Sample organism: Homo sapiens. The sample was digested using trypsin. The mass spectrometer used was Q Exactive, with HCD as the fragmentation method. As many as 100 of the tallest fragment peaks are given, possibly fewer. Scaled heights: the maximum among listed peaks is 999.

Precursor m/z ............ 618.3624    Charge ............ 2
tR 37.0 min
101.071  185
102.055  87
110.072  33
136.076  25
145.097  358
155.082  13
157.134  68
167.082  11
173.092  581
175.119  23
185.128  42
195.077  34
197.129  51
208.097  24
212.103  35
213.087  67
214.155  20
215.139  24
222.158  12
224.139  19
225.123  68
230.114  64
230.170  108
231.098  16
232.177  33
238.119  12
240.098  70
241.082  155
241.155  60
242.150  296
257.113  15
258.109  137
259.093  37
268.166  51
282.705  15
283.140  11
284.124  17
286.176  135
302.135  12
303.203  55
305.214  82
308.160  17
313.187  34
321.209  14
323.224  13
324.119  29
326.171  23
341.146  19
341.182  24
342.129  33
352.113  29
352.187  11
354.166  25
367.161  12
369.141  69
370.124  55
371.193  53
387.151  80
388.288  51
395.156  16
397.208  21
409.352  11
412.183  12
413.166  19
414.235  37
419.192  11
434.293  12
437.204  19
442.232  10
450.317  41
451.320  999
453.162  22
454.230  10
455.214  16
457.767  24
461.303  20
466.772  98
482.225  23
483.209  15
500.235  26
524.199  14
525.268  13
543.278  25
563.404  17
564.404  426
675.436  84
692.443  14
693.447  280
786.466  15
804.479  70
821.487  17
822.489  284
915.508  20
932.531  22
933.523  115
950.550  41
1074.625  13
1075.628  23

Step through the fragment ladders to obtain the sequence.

Precursor record: m/z 618.3624 | charge 2+ | neutral mass 1234.710 Da.

y ladder as read from the C-terminus, with water plus a proton (19.018) as the base:
y1 451.320: +432.302 = K(+304.21)
y2 564.404: +113.084 = L/I
y3 693.447: +129.043 = E
y4 822.489: +129.042 = E
y5 950.550: +128.061 = Q
MH+ minus the last y ion: 285.17 = a gap consistent with V + W

For the b series, read from the N-terminus and start from a proton (1.007):
b2 173.092: +172.085 = a gap consistent with A + T
b3 286.176: +113.084 = L/I
b4 414.235: +128.059 = Q
b5 543.278: +129.043 = E
From the last b ion to the whole peptide (MH+, less water): 674.43 = a gap (residues unknown)

These singly charged ions give only part of the sequence: (172.085 Da)LQEELK(+304.21). Any L could be I.

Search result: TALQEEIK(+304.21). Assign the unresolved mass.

172.085 Da is TA, whose residues add up to 172.085.
Whole peptide: calculated 1234.709 Da, measured 1234.710.

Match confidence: 99%
Ion assignments: 101.071 imm. Q, 102.055 imm. E, 145.097 a2, 155.082 b2-H2O, 157.134 internal AL-CO, 173.092 b2, 185.128 internal AL, 214.155 internal LQ-CO, 230.114 internal QE-CO, 231.098 internal EE-CO, 240.098 internal QE-H2O, 241.082 internal EE-H2O, 242.150 internal LQ, 258.109 internal QE, 259.093 internal EE, 268.166 b3-H2O, 286.176 b3, 305.214 intact tag, 313.187 internal ALQ, 369.141 internal QEE-H2O, 371.193 internal LQE, 387.151 internal QEE, 397.208 b4-NH3, 414.235 b4, 434.293 y1-NH3, 442.232 internal ALQE, 451.320 y1, 466.772 y5-H2O(2+), 500.235 internal LQEE, 525.268 b5-H2O, 543.278 b5, 564.404 y2, 675.436 y3-H2O, 693.447 y3, 804.479 y4-H2O, 822.489 y4, 932.531 y5-H2O, 933.523 y5-NH3, 950.550 y5